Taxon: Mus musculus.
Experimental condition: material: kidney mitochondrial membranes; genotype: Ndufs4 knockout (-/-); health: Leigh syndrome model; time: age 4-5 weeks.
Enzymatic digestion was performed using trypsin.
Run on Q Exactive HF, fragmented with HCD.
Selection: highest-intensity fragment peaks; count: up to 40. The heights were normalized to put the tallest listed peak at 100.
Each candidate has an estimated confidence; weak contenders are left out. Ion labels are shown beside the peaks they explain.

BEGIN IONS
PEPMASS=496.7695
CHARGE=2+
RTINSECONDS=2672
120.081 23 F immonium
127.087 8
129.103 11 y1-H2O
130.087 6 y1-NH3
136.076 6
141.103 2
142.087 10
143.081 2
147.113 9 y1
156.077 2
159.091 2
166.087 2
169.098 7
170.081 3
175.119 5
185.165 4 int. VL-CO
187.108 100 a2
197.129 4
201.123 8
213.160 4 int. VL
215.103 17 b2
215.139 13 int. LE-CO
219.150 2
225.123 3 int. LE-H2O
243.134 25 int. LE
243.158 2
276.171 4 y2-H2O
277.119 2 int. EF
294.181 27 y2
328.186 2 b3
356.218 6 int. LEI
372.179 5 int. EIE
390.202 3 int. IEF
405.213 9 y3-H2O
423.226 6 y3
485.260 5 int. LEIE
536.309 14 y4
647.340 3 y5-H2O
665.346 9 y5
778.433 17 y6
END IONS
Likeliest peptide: DVLEIEFK
Confidence in the match: 99%
Mods: none | Molecular formula: C46H73N9O15 | Monoisotopic mass: 991.5226 Da | Precursor mass error: +1.8 ppm | Explained intensity: 83% | Bond coverage: 6 of 7 | Order not shown by the fragments: D1-V2